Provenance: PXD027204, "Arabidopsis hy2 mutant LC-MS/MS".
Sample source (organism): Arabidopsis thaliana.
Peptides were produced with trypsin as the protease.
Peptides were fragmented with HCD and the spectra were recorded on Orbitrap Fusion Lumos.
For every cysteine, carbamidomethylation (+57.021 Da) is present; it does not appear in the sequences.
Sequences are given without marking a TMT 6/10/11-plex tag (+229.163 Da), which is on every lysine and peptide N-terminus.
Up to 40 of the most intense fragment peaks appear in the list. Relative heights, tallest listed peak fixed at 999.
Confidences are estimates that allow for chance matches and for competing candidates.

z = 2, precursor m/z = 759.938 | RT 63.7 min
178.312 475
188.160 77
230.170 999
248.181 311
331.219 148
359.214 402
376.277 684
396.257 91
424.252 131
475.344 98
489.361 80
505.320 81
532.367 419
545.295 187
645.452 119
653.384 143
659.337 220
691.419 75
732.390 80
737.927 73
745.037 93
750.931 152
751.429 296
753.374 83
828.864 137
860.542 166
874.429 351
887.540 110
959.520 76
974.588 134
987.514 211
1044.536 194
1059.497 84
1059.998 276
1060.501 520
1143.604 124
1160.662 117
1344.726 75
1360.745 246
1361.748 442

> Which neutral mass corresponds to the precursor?
In daltons, 1517.861, from (m/z − 1.00728) × 2.

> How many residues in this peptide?
Number of residues: 9.

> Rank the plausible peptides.
EWNTNIGVK (prob. 99%)

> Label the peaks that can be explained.
376.277 is y1 +K | 475.344 is y2 +V | 532.367 is y3 +G | 645.452 is y4 +I | 860.542 is y6 +TN | 974.588 is y7 +N | 1160.662 is y8 +W | 359.214 is b1 +E | 545.295 is b2 +W | 659.337 is b3 +N | 874.429 is b5 +TN | 987.514 is b6 +I | 1044.536 is b7 +G | 1143.604 is b8 +V | 331.219 is a1 | 959.520 is a6 | 750.931 is parent-H2O^2 | 751.429 is parent-NH3^2 | 230.170 is cleaved tag